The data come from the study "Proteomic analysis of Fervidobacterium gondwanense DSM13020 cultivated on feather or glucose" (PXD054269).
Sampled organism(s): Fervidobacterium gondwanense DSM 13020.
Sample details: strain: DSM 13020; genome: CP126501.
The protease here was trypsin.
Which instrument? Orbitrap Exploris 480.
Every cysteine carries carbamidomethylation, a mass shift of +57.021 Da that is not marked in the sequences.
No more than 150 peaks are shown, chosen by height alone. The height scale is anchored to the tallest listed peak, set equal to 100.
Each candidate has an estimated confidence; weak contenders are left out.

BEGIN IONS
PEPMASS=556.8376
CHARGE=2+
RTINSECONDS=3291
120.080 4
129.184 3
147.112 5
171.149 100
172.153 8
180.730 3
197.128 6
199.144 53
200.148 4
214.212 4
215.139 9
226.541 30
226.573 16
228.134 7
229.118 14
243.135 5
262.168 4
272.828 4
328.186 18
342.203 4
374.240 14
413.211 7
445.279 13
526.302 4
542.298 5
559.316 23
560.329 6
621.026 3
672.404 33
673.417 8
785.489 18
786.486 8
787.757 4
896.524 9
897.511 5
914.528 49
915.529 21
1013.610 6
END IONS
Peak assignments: y1 147.112, y3 374.240, y4 445.279, y5 559.316, y6 672.404, y7 785.489, y8 914.528, y9 1013.610, b2 199.144, b3 328.186, y5-17 542.298, y8-18 896.524, y8-17 897.511, a2 171.149, int. EI-28 215.139, int. LN 228.134, int. VE 229.118, int. EI 243.135, int. VEI 342.203, int. LNAN 413.211, a2 M+1 172.153, b2 M+1 200.148, y7 M+1 786.486, y8 M+1 915.529
Putative peptide: VVEILNANIK (confidence 0.99)
Modified residues: none | Formula: C50H89N13O15 | Share of listed intensity explained: 81% | Protein: Probable 2,3-bisphosphoglycerate-independent phosphoglycerate mutase (apgM, A0A1M7T5P0) | Organism: Fervidobacterium gondwanense | Observed mass: 1111.661 Da | Stretches of unproven order: N8-I9